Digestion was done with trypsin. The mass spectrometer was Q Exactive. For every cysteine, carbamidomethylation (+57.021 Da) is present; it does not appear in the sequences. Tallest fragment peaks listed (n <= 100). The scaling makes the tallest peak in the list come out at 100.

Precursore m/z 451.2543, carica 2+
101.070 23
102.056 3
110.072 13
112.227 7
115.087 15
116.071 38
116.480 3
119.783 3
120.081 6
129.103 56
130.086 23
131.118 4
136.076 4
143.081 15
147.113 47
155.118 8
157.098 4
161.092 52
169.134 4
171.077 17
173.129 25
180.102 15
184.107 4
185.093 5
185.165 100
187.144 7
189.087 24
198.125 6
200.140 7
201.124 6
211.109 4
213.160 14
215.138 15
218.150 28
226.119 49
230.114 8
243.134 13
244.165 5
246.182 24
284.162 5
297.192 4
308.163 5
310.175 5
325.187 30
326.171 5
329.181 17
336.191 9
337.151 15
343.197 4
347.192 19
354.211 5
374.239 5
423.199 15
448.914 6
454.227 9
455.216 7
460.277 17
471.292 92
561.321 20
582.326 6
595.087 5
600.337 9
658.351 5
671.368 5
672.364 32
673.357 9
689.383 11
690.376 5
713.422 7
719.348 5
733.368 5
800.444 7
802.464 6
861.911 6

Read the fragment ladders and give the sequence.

Precursor m/z 451.2543, charge 2+, neutral mass 900.494 Da.

y fragments, read from the C-terminus, starting with one water and one proton (19.018):
y1 147.113: +128.095 = K
y2 246.182: +99.069 = V
y3 374.239: +128.057 = Q
y4 471.292: +97.053 = P
y5 600.337: +129.045 = E
y6 713.422: +113.085 = L/I
y7 800.444: +87.022 = S
Taking the last y ion from MH+ leaves 101.06 = T

Assigned peptide TSLEPQVK, theoretical mass 900.492 Da. Telling L from I takes more than these masses.

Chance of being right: 0.99
Annotated peaks:
| m/z | ion |
|---|---|
| 101.07 | Q immonium |
| 102.06 | E immonium |
| 129.10 | y1-H2O |
| 130.09 | y1-NH3 |
| 147.11 | y1 |
| 161.09 | a2 |
| 171.08 | b2-H2O |
| 189.09 | b2 |
| 246.18 | y2 |
| 284.16 | b3-H2O |
| 325.19 | internal PQV |
| 374.24 | y3 |
| 454.23 | internal EPQV |
| 471.29 | y4 |
| 582.33 | y5-H2O |
| 600.34 | y5 |
| 713.42 | y6 |
| 800.44 | y7 |
Likely co-fragmented peptide: VIQTIEAK/2 at m/z 451.27, with b2 213.16, y2 218.15, y3 347.19, y4 460.28, y5 561.32, y6 689.38, y7 802.46